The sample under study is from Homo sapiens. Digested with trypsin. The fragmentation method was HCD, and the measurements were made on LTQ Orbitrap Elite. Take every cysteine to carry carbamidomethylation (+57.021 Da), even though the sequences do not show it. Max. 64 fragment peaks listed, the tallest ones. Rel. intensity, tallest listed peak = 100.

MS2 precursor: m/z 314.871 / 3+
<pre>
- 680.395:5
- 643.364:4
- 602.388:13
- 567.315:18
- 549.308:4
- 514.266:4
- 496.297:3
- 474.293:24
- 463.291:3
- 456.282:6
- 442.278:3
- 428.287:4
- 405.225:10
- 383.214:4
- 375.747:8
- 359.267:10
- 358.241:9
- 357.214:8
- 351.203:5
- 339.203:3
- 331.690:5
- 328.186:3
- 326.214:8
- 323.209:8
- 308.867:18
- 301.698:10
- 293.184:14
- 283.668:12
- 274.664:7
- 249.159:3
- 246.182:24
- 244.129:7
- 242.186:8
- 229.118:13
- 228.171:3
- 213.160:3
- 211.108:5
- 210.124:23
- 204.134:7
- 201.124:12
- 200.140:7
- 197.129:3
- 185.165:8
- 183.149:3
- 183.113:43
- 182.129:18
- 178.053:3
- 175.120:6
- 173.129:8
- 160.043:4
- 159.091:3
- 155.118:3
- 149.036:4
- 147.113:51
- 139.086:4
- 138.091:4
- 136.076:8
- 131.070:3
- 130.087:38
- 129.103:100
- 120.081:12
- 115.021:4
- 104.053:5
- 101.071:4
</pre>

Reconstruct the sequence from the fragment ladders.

Precursor m/z 314.871 at 3+ works out to 941.591 Da neutral mass.

y fragments, read from the C-terminus, starting with one water and one proton (19.018):
y1 147.113: +128.095 = K
y2 246.182: +99.069 = V
y3 359.267: +113.085 = L/I
y4 474.293: +115.026 = D
y5 602.388: +128.095 = K
From the final y ion to the whole peptide (MH+): 340.21 = an unassigned stretch

Result: (340.21 Da)KDLVK, incomplete where a mass is shown. L is written for L/I.

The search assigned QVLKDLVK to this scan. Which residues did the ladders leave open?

340.21 Da is QVL, whose residues add up to 340.211.
The peptide's calculated mass is 941.591 Da.

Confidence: confident
Interpreted peaks: {"101.071": "a1", "129.103": "y1-H2O", "130.087": "y1-NH3", "147.113": "y1", "185.165": "internal-VL-CO", "200.140": "a2", "201.124": "internal-DL-CO", "210.124": "b2-H2O", "211.108": "b2-NH3", "213.160": "internal-VL", "228.171": "y2-H2O", "229.118": "internal-DL", "242.186": "internal-LK", "244.129": "internal-KD", "246.182": "y2", "283.668": "b5-H2O 2+", "293.184": "y5-NH3 2+", "301.698": "y5 2+", "308.867": "precursor-H2O 3+", "323.209": "b3-H2O", "328.186": "internal-DLV", "357.214": "internal-LKD", "358.241": "y6 2+", "359.267": "y3", "456.282": "y4-H2O", "474.293": "y4", "567.315": "b5-NH3", "602.388": "y5", "680.395": "b6-NH3"}